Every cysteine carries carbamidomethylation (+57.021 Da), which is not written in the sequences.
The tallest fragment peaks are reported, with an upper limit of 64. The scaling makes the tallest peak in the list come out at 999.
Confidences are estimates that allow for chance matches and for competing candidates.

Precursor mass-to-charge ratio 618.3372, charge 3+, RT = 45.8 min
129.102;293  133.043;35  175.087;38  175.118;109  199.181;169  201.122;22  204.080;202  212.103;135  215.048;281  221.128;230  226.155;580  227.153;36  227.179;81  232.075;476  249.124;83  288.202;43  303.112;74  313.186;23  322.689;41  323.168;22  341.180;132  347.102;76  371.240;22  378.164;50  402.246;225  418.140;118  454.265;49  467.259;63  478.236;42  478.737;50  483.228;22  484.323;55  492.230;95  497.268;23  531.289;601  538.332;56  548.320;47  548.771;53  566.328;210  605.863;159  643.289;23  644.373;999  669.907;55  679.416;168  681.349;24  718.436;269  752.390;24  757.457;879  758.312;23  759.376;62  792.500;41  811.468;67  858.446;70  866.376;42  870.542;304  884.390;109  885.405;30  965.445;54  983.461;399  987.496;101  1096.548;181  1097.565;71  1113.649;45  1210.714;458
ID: ACADPKPGSVILLENLR (confidence 99%)
PTMs: only the fixed ones
Molecular formula: C80H137N23O25S
Calculated mass: 1851.9877 Da
Error: +1.1 ppm
Matched intensity: 75%
From protein: Phosphoglycerate kinase (PSYICH_LOCUS11783, A0A9P0D9P9)
Precursor neutral mass: 1851.990 Da
Peak labels:
129.102;293 [n/a]  133.043;35 [Imm-C(cam)]  175.087;38 [n/a]  175.118;109 [y1]  199.181;169 [n/a]  201.122;22 [n/a]  204.080;202 [a2]  212.103;135 [n/a]  215.048;281 [n/a]  221.128;230 [n/a]  226.155;580 [PK internal]  227.153;36 [n/a]  227.179;81 [n/a]  232.075;476 [b2]  249.124;83 [n/a]  288.202;43 [y2]  303.112;74 [b3]  313.186;23 [n/a]  322.689;41 [y5^2]  323.168;22 [n/a]  341.180;132 [DPK internal]  347.102;76 [CAD internal]  371.240;22 [n/a]  378.164;50 [n/a]  402.246;225 [y3]  418.140;118 [b4]  454.265;49 [PGSVI internal]  467.259;63 [PKPGS internal]  478.236;42 [n/a]  478.737;50 [n/a]  483.228;22 [b10-H2O^2]  484.323;55 [n/a]  492.230;95 [b10^2]  497.268;23 [n/a]  531.289;601 [y4]  538.332;56 [n/a]  548.320;47 [n/a]  548.771;53 [b11^2]  566.328;210 [PKPGSV internal]  605.863;159 [y11^2]  643.289;23 [b6]  644.373;999 [y5]  669.907;55 [y12^2]  679.416;168 [n/a]  681.349;24 [n/a]  718.436;269 [y13^2]  752.390;24 [n/a]  757.457;879 [y6]  758.312;23 [n/a]  759.376;62 [n/a]  792.500;41 [n/a]  811.468;67 [y15^2]  858.446;70 [n/a]  866.376;42 [b9-H2O]  870.542;304 [y7]  884.390;109 [b9]  885.405;30 [n/a]  965.445;54 [b10-H2O]  983.461;399 [b10]  987.496;101 [n/a]  1096.548;181 [b11]  1097.565;71 [n/a]  1113.649;45 [n/a]  1210.714;458 [y11]

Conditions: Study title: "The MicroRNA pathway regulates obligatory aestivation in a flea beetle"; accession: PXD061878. The sample originates from Psylliodes chrysocephalus. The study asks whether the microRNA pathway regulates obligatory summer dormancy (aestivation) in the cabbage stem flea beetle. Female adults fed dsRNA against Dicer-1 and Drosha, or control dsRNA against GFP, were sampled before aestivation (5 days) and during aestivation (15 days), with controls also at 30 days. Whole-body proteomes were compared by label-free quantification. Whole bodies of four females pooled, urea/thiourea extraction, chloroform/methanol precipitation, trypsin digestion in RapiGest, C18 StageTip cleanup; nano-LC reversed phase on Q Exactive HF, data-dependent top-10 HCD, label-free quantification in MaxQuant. Sample details: material: whole body, adult females (pool of 4). Proteins were proteolysed with trypsin. Fragmentation used: HCD.